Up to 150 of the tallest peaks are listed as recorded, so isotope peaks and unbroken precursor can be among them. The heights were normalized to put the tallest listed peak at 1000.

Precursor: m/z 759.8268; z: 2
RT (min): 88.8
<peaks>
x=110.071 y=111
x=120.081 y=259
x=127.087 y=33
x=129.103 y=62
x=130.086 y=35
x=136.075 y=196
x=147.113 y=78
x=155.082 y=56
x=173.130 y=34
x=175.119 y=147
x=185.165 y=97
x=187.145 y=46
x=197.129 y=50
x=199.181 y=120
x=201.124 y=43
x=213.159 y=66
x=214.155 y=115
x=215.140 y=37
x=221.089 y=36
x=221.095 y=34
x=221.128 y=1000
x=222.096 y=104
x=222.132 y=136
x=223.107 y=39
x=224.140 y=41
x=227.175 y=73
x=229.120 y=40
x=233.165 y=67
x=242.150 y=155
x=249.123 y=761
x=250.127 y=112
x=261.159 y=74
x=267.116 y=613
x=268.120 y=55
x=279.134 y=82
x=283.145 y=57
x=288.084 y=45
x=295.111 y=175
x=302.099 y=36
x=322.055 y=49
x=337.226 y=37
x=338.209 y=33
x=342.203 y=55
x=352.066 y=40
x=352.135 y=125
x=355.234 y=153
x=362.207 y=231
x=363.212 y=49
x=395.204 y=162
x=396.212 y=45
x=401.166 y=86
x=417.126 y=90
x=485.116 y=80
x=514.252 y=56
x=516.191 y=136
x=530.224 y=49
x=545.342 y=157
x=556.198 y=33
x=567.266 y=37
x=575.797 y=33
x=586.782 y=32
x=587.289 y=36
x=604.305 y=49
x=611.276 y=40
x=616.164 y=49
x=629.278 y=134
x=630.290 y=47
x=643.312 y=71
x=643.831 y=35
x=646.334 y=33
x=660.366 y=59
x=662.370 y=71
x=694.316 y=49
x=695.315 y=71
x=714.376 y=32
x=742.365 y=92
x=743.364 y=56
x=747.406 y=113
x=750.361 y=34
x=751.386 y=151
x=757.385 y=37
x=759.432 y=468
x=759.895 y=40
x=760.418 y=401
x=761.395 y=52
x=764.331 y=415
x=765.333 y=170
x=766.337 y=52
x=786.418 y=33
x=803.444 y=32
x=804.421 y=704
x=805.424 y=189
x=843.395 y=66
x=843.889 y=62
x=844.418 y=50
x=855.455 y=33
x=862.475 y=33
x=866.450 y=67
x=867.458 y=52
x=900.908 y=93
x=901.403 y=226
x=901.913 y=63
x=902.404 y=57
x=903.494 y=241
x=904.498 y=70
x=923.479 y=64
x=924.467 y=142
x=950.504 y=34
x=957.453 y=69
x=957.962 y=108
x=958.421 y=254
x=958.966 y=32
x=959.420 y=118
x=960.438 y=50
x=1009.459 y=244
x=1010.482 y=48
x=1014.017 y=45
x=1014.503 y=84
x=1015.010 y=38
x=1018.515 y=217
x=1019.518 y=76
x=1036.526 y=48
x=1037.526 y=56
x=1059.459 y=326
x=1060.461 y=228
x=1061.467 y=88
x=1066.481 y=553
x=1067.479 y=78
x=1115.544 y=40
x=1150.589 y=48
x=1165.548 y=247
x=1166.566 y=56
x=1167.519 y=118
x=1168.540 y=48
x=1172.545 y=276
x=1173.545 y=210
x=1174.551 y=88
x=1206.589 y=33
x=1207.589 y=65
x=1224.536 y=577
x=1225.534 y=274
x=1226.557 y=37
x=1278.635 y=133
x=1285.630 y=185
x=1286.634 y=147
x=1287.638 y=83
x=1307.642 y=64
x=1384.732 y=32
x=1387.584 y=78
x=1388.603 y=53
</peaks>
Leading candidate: MYGC[+45.9877]DVGSDGSLLR
Match confidence: very high
Runners-up: none found
PTMs: methylthio (MMTS) blocking on C4
Precursor mass error: +5.1 ppm
Annotated peaks: y8 (804.421); a2 (267.116); y12 (1224.536); y12 13C (1225.534); y9 (903.494); y10 (1018.515); imm. Y (136.075); y8 13C (805.424); b2 (295.111); y5 (545.342); y1 (175.119); b3 (352.135); y11 (1167.519); y7 (747.406); internal-YGC[+45.9877]D (485.116); y13 (1387.584); y10 13C (1019.518); y9 13C (904.498); y6 (660.366); a2 13C (268.120); b5 (616.164); y13^2 (694.316); internal-GC[+45.9877]D (322.055); y8-H2O (786.418)

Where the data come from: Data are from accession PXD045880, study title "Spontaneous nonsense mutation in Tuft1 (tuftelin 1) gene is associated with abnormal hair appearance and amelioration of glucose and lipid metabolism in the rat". Source organism: Rattus norvegicus. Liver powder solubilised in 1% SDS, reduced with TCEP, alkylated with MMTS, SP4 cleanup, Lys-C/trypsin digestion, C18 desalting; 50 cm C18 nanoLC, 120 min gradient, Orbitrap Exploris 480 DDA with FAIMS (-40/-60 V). Recorded for this sample: strain: BXH6 recombinant inbred; material: liver; genotype: wild type. The proteins had been digested by trypsin. Instrument and fragmentation method: Orbitrap Exploris 480, HCD.